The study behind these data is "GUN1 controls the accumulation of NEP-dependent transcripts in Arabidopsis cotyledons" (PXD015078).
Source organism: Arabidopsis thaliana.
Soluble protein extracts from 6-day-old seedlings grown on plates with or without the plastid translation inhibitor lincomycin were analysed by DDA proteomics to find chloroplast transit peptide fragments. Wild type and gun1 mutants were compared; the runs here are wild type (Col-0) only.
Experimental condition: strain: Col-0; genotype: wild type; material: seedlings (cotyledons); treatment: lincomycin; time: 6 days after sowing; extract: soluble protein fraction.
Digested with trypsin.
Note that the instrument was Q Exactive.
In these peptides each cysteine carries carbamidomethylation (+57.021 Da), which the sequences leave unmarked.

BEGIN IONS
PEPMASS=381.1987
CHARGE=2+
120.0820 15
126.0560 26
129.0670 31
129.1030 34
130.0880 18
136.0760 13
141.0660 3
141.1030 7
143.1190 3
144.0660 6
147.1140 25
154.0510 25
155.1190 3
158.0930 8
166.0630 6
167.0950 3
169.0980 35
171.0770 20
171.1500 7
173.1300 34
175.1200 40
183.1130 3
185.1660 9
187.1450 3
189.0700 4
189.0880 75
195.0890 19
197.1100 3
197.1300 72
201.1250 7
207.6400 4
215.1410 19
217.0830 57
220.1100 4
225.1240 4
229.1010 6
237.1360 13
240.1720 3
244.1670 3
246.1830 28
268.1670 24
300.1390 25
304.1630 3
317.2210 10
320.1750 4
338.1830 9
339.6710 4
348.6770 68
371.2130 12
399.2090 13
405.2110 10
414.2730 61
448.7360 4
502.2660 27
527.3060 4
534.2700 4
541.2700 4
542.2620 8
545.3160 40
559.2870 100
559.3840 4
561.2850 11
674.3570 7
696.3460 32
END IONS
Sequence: SEMPAVK (firm, 99%)
Error: +5.1 ppm
Fragment matches: 189.0880: a2; 414.2730: y4; 217.0830: b2; 545.3160: y5; 129.1030: y1-18; 246.1830: y2; 300.1390: internal MPA; 147.1140: y1; 268.1670: internal PAV; 130.0880: y1-17; 399.2090: internal MPAV; 317.2210: y3; 674.3570: y6; 207.6400: y4^2